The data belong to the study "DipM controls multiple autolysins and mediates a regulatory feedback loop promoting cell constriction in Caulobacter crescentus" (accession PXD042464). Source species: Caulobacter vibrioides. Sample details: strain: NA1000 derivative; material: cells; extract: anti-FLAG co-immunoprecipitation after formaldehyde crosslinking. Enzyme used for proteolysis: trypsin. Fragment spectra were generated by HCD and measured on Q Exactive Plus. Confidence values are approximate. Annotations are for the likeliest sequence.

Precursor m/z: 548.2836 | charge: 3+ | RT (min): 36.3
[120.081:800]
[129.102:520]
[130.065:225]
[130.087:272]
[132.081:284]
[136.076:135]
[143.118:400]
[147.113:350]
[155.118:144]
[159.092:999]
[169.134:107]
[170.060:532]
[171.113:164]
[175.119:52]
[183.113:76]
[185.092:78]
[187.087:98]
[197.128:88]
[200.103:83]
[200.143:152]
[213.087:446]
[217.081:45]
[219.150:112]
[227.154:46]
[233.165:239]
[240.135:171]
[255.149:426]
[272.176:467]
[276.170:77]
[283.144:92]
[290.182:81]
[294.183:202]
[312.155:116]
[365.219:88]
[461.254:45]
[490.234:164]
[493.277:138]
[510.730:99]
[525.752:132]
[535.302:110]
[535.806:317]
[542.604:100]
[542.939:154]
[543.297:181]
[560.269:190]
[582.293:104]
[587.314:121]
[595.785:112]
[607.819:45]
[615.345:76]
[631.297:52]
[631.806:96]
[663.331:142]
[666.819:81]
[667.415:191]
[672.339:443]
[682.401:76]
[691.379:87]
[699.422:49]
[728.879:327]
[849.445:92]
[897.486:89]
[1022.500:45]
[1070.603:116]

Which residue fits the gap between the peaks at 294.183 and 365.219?
The observed gap, 71.036, agrees with the residue mass of alanine (A), 71.037.

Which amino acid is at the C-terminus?
Lysine (K)

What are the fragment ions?
147.113  y1 +K
294.183  y2 +F
365.219  y3 +A
183.113  y3 2+
493.277  y5 +GA
543.297  y10 2+
607.819  y11 2+ +E
672.339  y12 2+ +E
728.879  y13 2+ +L
129.102  y1-H2O
130.087  y1-NH3
276.170  y2-H2O
663.331  y12-H2O 2+
510.730  b8-NH3 2+
595.785  b10-NH3 2+
631.297  b11-NH3 2+
666.819  b12-NH3 2+
272.176  a2
542.604  precursor-NH3 3+
143.118  int LG-CO
171.113  int LG
200.103  int GAA
120.081  imm(F)
159.092  imm(W)
542.939  precursor-NH3 3+ M+1

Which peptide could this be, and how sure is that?
WLEEARDHLGAAFK (confidence 99%)

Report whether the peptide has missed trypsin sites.
1, located after R6.